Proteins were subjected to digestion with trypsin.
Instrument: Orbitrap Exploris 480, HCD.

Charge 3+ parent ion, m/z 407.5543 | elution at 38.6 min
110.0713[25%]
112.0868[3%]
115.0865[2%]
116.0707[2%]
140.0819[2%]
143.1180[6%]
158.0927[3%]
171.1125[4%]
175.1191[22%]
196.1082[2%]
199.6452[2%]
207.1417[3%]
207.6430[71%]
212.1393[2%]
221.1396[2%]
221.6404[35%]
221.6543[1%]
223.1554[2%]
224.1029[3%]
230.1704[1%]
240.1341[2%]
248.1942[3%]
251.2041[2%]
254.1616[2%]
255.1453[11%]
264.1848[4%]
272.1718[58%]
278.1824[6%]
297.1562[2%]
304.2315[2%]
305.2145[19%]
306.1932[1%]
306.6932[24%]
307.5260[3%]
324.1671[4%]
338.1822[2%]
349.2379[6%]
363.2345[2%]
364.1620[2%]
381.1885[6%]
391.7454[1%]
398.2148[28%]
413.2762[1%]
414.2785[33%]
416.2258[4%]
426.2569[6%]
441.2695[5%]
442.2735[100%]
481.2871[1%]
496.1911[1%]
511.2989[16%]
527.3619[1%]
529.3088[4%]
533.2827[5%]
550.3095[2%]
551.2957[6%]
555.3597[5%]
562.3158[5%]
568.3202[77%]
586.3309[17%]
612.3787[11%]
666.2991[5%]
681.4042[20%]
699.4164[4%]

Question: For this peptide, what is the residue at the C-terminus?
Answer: Arginine (R)

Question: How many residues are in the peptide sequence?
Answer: 8 residues long.

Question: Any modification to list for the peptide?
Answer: Yes, this peptide carries a TMTpro tag on the N-terminus and phosphorylation on S6.

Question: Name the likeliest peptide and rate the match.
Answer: {"[TMTpro]-HLGLGS[Phospho]PR": 0.99}

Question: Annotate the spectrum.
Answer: 110.0713 [H immonium] | 112.0868 [R-NH3 immonium] | 143.1180 [internal-LG-CO] | 158.0927 [y1-NH3] | 171.1125 [internal-LG] | 175.1191 [y1] | 221.6404 [b1++] | 254.1616 [y2-H2O] | 255.1453 [y2-NH3] | 272.1718 [y2] | 278.1824 [b2++] | 305.2145 [tag ion] | 306.6932 [b3++] | 363.2345 [b4++] | 381.1885 [y7-H2O++] | 391.7454 [b5++] | 398.2148 [y4-H3PO4] | 414.2785 [a1] | 426.2569 [b6-H3PO4++] | 442.2735 [b1] | 496.1911 [y4] | 511.2989 [y5-H3PO4] | 527.3619 [a2] | 555.3597 [b2] | 568.3202 [y6-H3PO4] | 612.3787 [b3] | 666.2991 [y6] | 681.4042 [y7-H3PO4]

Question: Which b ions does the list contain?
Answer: b1, b2, b3, b4 and b5.

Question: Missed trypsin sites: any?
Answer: There are none.